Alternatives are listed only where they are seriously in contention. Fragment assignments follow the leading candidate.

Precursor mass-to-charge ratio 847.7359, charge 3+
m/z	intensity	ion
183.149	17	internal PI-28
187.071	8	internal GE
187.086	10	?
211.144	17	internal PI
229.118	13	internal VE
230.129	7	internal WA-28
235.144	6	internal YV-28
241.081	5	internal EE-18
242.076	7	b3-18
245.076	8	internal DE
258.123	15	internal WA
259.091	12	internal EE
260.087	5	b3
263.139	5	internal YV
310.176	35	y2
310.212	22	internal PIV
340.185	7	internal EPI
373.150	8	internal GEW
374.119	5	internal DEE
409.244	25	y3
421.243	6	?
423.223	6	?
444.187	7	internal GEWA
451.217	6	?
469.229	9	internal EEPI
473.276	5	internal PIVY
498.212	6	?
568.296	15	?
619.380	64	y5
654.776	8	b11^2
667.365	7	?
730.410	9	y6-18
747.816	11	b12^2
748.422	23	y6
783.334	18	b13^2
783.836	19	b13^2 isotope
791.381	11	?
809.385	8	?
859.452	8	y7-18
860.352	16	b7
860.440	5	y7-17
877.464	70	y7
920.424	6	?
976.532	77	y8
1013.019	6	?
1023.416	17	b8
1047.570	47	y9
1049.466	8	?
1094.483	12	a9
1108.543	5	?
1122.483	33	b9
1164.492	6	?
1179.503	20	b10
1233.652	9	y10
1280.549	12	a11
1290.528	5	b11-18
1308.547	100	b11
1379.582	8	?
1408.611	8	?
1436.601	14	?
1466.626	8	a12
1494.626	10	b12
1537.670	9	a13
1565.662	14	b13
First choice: GSDEEWRYVGEWAVEEPIVYK
Match probability: 0.99
PTMs: none
Formula: C117H165N27O37
Calculated monoisotopic mass: 2540.1860 Da
Mass error: -0.0 ppm
Share of listed intensity explained: 86%
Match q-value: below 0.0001
Source protein: Calnexin-like protein (CTHT_0053590, G0SBH4)
Organism: Chaetomium thermophilum

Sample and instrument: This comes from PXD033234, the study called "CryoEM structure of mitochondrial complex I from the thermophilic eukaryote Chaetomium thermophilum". This sample is of Thermochaetoides thermophila origin. Protease: trypsin. Tandem mass spectra were obtained on Orbitrap Fusion Lumos by means of HCD fragmentation.